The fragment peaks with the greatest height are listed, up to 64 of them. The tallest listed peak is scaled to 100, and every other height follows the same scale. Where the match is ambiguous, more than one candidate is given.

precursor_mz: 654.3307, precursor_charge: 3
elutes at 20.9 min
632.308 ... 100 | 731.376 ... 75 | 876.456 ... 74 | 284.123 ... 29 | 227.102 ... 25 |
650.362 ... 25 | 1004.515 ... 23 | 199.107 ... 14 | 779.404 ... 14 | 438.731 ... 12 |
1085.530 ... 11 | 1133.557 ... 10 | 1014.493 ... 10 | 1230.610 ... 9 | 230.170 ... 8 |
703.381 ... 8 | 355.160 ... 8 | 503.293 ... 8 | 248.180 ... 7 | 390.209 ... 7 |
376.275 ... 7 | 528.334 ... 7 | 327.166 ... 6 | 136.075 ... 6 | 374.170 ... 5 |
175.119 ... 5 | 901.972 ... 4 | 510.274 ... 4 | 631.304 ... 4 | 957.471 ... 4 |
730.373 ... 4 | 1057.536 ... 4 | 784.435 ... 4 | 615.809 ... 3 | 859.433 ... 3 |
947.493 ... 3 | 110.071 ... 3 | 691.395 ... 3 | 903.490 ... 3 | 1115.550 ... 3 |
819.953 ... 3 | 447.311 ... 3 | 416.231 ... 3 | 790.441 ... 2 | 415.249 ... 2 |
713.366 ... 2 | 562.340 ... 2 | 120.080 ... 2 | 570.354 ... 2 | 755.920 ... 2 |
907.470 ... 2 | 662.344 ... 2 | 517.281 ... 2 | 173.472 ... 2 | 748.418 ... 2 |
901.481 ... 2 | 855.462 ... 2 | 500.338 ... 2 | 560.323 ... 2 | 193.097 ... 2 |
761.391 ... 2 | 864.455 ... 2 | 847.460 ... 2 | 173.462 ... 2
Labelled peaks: immonium F = 120.080, y1 = 175.119, int PE-CO = 199.107, int PE = 227.102, tag ion = 230.170, int PEG = 284.123, int PEGA = 355.160, int PEF = 374.170, y3 = 390.209, b2 = 416.231, y7^2 = 438.731, y4 = 503.293, b3 = 517.281, y11^2 = 615.809, b4 = 632.308, y5 = 650.362, a5 = 703.381, b5-H2O = 713.366, b5 = 731.376, y6-H2O = 761.391, y6 = 779.404, y7-NH3 = 859.433, y7 = 876.456, y8 = 947.493, b7 = 957.471, y9 = 1004.515, b8 = 1014.493, a9 = 1057.536, b9 = 1085.530, y10-H2O = 1115.550, y10 = 1133.557, y11 = 1230.610
Plausible peptides:
1) (+229.16)-GETDVPEGAPEFISQR | 99%
Mods: a TMT 6/10/11-plex tag on the N-terminus | Chemical formula: C82[13C]4H134N21[15N]O30 | Calculated monoisotopic mass: 1959.9741 Da | Precursor error: -1.9 ppm | Bonds covered: 13 of 15 | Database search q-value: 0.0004 | Protein match: Chitin synthase (CTHT_0051660, G0SDG1) | Protein's organism: Chaetomium thermophilum

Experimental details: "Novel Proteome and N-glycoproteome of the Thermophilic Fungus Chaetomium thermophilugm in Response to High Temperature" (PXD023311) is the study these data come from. Sample origin: Thermochaetoides thermophila. Experimental condition: strain: CGMCC 3.17990; material: mycelium; medium: CCM medium; time: 3 days growth; temperature: 30, 50 and 55 °C mixed in one TMT set; fraction: 2. Protein cleavage by trypsin. For these measurements the instrument was Q Exactive Plus and fragmentation was done by HCD.